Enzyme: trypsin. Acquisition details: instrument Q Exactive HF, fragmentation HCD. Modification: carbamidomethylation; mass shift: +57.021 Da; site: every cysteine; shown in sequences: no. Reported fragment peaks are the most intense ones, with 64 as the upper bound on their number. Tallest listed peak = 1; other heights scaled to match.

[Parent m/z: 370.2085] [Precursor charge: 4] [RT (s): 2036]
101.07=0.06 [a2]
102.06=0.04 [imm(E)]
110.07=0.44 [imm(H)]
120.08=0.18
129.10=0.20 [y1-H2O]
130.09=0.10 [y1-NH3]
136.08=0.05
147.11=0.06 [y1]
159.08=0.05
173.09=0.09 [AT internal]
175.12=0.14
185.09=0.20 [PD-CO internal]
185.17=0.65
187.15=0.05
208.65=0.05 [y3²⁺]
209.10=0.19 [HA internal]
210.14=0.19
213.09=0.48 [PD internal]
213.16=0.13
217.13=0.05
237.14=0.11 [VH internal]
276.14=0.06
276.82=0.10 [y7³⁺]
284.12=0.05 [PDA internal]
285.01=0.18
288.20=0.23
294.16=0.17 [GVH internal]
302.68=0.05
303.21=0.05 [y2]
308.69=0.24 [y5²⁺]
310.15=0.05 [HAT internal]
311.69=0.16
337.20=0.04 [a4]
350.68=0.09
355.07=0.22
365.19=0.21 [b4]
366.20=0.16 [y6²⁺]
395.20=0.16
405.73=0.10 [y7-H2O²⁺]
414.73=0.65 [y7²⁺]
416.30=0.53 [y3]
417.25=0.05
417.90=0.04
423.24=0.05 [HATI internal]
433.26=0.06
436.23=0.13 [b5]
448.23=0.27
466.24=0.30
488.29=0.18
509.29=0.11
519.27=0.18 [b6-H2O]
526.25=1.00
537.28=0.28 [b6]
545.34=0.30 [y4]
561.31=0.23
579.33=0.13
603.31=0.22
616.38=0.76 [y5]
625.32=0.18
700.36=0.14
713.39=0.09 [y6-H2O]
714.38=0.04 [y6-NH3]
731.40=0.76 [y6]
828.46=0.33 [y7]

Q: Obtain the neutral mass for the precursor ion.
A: 1476.805 Da, i.e. (m/z − 1.00728) × 4.

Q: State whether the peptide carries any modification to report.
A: None.

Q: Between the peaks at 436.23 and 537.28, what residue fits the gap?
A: Difference 101.05, in line with threonine (T) (residue mass 101.05).

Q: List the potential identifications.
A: AGVHATIPDAEIRK
Assignment confidence: 99%

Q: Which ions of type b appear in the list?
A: b4, b5 and b6.

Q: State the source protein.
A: Xaa-Pro dipeptidase (proP, Q185M2), residues 263 to 276.